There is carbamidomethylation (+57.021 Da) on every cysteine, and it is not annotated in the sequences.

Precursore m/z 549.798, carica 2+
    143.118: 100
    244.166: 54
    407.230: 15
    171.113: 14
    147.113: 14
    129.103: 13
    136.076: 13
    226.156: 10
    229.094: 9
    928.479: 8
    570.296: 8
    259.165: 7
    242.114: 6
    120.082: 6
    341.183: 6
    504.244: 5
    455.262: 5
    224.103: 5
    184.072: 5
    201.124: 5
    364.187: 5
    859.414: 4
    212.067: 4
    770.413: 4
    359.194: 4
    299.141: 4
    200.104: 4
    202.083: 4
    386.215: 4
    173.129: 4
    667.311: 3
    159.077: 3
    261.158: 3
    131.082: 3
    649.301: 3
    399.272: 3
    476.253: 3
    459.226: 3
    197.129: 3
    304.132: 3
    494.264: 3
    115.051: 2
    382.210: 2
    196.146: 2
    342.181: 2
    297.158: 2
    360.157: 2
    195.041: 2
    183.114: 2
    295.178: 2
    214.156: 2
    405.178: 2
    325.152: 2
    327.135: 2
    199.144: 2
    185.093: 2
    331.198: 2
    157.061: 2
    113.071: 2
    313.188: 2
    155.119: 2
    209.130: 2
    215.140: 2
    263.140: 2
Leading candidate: GIGTTVYYPK, firm
PTMs: none
Chemical formula: C52H79N11O15
Calculated mass: 1097.5757 Da
Share of listed intensity explained: 67%
Backbone bonds with an ion: 6 of 9
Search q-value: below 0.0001
Neutral mass: 1097.581 Da
Annotated peaks: 129.10 is y1-H2O; 131.08 is internal-GT-CO; 136.08 is imm. Y; 143.12 is a2; 147.11 is y1; 159.08 is internal-GT; 171.11 is b2; 173.13 is internal-TV-CO; 183.11 is internal-TV-H2O; 201.12 is internal-TV; 226.16 is y2-H2O; 244.17 is y2; 263.14 is internal-VY; 299.14 is internal-YY-CO; 327.14 is internal-YY; 359.19 is internal-GTTV; 364.19 is internal-TVY; 407.23 is y3; 570.30 is y4; 770.41 is y6; 928.48 is y8

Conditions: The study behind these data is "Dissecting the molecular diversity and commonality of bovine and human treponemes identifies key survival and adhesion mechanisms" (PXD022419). The sample: material: cell pellet. The peptides come from proteins digested with trypsin. Run on Q Exactive.